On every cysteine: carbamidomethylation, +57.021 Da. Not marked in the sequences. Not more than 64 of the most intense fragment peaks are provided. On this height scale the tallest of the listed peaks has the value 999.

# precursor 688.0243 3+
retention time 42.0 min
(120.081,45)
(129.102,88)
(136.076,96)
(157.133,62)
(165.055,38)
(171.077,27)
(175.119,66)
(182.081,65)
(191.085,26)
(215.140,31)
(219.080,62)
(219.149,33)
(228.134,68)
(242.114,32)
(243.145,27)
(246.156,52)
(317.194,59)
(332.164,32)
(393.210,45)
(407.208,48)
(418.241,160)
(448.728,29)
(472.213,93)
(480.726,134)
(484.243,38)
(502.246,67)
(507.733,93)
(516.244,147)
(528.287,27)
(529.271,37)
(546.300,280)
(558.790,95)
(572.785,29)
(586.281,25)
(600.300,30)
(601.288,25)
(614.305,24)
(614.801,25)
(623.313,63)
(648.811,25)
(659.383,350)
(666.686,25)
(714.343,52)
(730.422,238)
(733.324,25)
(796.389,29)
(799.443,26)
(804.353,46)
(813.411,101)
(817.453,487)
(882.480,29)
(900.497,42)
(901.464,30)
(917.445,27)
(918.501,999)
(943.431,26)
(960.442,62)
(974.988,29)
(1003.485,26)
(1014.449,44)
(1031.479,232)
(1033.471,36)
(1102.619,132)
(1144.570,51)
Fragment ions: y(1) +R 175.119, y(2) +A 246.156, y(3) +A 317.194, y(4) +T 418.241, y(5) +Q 546.300, y(6) +L 659.383, y(7) +A 730.422, y(8) +S 817.453, y(9) +T 918.501, y(11) +AI 1102.619, y(18)++ 974.988, b(2) +IN 228.134, b(5) +KED 600.300, b(6) +N 714.343, b(7) +V 813.411, b(7)++ 407.208, b(8) +M(ox) 960.442, b(8)++ 480.726, b(9) +A 1031.479, b(9)++ 516.244, b(10) +I 1144.570, b(10)++ 572.785, b(11)++ +T 623.313, y(5)-H2O 528.287, y(5)-NH3 529.271, y(8)-H2O 799.443, y(9)-H2O 900.497, y(9)-NH3 901.464, b(7)-NH3 796.389, b(8)-NH3++ 472.213, b(9)-NH3 1014.449, b(9)-NH3++ 507.733, b(11)-H2O++ 614.305, b(11)-NH3++ 614.801, a(9) 1003.485, int. M(ox)A-CO 191.085, int. IT 215.140, int. M(ox)A 219.080, int. NK 243.145, int. M(ox)AI 332.164
Peptide: INKEDNVM(ox)AITSALQTAAR
Estimated confidence: very strong, 99%
Mods: oxidation on M8; Formula: C85H148N26O31S; Monoisotopic mass: 2061.0525 Da; Precursor mass error: -0.7 ppm; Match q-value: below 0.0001; Neutral mass: 2061.051 Da; Order not fixed by the main ion series: K3-D5

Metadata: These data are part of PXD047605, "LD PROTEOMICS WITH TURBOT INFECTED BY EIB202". Species sampled: Scophthalmus maximus. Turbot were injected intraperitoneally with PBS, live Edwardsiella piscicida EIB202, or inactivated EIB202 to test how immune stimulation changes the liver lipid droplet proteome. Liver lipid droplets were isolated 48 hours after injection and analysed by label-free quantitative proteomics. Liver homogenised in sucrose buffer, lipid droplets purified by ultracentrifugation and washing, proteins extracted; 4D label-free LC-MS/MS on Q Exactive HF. Digest: trypsin. For these measurements the instrument was Q Exactive HF and fragmentation was done by HCD.